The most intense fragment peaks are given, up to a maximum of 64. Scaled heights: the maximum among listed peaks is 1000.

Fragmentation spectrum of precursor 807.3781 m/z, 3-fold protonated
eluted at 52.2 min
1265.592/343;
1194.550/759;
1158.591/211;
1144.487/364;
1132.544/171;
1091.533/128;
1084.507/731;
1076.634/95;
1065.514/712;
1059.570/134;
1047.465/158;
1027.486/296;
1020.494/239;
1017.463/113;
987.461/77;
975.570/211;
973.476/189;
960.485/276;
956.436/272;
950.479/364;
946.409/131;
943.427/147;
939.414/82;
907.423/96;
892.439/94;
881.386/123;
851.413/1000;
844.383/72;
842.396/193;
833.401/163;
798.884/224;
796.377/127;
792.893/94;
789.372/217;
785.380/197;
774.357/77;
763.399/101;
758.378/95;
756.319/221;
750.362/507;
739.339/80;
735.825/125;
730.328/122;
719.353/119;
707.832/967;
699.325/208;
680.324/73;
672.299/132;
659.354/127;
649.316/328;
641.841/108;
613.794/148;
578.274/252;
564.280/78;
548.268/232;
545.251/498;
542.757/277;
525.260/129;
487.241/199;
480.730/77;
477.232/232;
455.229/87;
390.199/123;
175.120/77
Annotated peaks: y4 at 390.199, y5 at 477.232, b4 at 525.260, b10++ at 542.757, y6 at 548.268, b11++ at 578.274, b12++ at 613.794, y7 at 649.316, b5 at 672.299, b14++ at 735.825, y8 at 750.362, b6 at 785.380, y9-H2O at 833.401, b7 at 842.396, y9 at 851.413, b9-NH3 at 939.414, y10 at 950.479, b9 at 956.436, y11 at 1065.514, b10 at 1084.507, y12 at 1194.550, y13 at 1265.592
Call: KC(cam)HVM(ox)LGGGQAAEDVTTTASGEGK [almost certain]
Elemental formula: C97H162N30O38S2
Cleavages seen: 16 of 23
From protein: Eukaryotic translation initiation factor 3 subunit I (BN1205_083580, B9PTM0)
Residues: 251-274
Taxon: Toxoplasma gondii
Neutral mass: 2419.112 Da
Order taken from the database: K1-V4, G21-K24

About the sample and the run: Organisms in this study: Homo sapiens and Toxoplasma gondii RH. Sample details: strain: RH AP2XII-1 mAID / AP2XI-2 mAID; material: infected human foreskin fibroblast cells; genotype: AP2XII-1 and AP2XI-2 conditional double knockdown (auxin-inducible degron); treatment: indole-3-acetic acid (AP2 depletion); time: 48 h; medium: DMEM with 10% fetal bovine serum. Digestion protease: trypsin. Instrument used: Q Exactive HF.